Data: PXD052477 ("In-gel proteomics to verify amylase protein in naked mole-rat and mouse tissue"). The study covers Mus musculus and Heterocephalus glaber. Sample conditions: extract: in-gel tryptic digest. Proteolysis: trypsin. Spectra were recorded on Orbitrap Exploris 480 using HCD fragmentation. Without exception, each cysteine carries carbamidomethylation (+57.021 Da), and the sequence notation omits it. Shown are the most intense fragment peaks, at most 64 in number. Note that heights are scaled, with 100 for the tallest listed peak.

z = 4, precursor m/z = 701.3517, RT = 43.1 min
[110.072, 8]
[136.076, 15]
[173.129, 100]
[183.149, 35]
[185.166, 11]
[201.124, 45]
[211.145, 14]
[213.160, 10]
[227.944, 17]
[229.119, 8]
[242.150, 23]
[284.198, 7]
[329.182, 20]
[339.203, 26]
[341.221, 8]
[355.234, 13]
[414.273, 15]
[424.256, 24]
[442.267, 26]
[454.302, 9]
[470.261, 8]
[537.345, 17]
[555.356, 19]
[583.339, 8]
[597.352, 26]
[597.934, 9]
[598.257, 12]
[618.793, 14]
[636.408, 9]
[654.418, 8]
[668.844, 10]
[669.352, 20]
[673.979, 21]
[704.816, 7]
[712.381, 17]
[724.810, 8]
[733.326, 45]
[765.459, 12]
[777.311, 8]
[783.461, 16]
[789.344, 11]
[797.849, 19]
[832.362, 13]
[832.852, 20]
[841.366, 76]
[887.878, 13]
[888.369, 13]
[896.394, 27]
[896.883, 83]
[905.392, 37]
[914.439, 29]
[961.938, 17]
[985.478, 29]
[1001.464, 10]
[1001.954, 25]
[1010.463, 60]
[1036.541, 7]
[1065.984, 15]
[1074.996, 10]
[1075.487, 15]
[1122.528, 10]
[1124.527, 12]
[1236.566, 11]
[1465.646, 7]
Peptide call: TVAGIIVEPIQSEGGDNHASDDFFRK 99%
Mods: none; Formula: C122H188N34O42; Monoisotopic mass: 2801.3620 Da; Precursor error: +5.6 ppm; Intensity explained: 87%; Backbone bonds with an ion: 18 of 25; Order not fixed by the main ion series: T1-V2, A3-G4, G15-D16, S20-D21, F23-K26
Peak annotations: y4 at 597.352 | y5 at 712.381 | y7 at 914.439 | y8 at 985.478 | y9 at 1122.528 | y10 at 1236.566 | y10++ at 618.793 | y12++ at 704.816 | y13 at 1465.646 | y13++ at 733.326 | y14++ at 797.849 | y15++ at 841.366 | y16++ at 905.392 | y17++ at 961.938 | y18++ at 1010.463 | y18+++ at 673.979 | y19++ at 1074.996 | y20++ at 1124.527 | b2 at 201.124 | b4 at 329.182 | b5 at 442.267 | b6 at 555.356 | b7 at 654.418 | b8 at 783.461 | y13-NH3++ at 724.810 | y14-NH3++ at 789.344 | y15-H2O++ at 832.362 | y15-NH3++ at 832.852 | y16-H2O++ at 896.394 | y16-NH3++ at 896.883 | y18-H2O++ at 1001.464 | y18-NH3++ at 1001.954 | y19-H2O++ at 1065.984 | b5-H2O at 424.256 | b6-H2O at 537.345 | b7-H2O at 636.408 | b8-H2O at 765.459 | a2 at 173.129 | a5 at 414.273 | int(PI-CO) at 183.149 | int(IV-CO) at 185.166 | int(PI) at 211.145 | int(IV) at 213.160 | int(VE) at 229.119 | int(IQ) at 242.150 | int(GII) at 284.198 | int(PIQ) at 339.203 | int(VAGI) at 341.221 | int(AGII) at 355.234 | Imm-H at 110.072